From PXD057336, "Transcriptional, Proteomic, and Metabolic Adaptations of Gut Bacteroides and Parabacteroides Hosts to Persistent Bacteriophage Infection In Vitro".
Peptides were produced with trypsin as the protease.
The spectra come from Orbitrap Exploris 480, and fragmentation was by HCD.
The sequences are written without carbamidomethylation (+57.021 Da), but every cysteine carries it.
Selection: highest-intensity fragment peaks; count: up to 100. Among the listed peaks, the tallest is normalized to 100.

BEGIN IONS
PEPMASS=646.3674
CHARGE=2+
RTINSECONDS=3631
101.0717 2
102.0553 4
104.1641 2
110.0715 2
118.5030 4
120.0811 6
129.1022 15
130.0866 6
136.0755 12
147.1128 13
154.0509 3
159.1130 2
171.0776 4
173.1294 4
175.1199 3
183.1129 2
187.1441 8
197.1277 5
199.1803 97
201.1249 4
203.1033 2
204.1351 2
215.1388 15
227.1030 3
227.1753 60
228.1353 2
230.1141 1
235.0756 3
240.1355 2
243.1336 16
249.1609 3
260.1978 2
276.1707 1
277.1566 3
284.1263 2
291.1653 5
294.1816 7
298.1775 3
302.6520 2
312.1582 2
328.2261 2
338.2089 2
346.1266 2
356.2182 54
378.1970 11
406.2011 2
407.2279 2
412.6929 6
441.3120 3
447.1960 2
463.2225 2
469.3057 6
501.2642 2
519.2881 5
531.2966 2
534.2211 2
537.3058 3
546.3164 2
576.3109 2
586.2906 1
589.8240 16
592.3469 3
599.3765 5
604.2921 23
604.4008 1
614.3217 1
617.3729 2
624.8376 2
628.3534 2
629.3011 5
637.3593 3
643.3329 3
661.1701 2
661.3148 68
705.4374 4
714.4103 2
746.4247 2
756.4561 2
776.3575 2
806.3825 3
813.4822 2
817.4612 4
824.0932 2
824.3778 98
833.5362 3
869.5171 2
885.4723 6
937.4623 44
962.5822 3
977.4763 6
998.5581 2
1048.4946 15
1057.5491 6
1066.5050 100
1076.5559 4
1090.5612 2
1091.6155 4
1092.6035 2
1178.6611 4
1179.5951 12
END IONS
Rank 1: ISEEKLNALFK
Confidence: 90%
Mods: none
Formula: C59H98N14O18
Monoisotopic mass: 1290.7184 Da
Explained intensity: 13%
Cleavages seen: 9 of 10
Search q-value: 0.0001
Protein: site-specific DNA-methyltransferase (adenine-specific) (DW075_01165, A0A415G1J1)
Residues: 462-472
Species: Bacteroides xylanisolvens
Identified fragments:
| m/z | ion |
|---|---|
| 147.1128 | y1 |
| 294.1816 | y2 |
| 592.3469 | y5 |
| 705.4374 | y6 |
| 833.5362 | y7 |
| 962.5822 | y8 |
| 1091.6155 | y9 |
| 546.3164 | y9^2 |
| 1178.6611 | y10 |
| 589.8240 | y10^2 |
| 201.1249 | b2 |
| 885.4723 | b8 |
| 998.5581 | b9 |
| 129.1022 | y1-H2O |
| 130.0866 | y1-NH3 |
| 276.1707 | y2-H2O |
| 277.1566 | y2-NH3 |
| 537.3058 | y9-H2O^2 |
| 183.1129 | b2-H2O |
| 312.1582 | b3-H2O |
| 173.1294 | a2 |
| 637.3593 | p-H2O^2 |
| 102.0553 | E immonium |
| 120.0811 | F immonium |
Likely co-fragmented peptide: IIEIYGPESSGK, 2+, precursor 646.84. Ions: y2 204.1351, b2 227.1753, b3 356.2182, b4 469.3057, y7 661.3148, y9 937.4623, y10 1066.5050, y11 1179.5951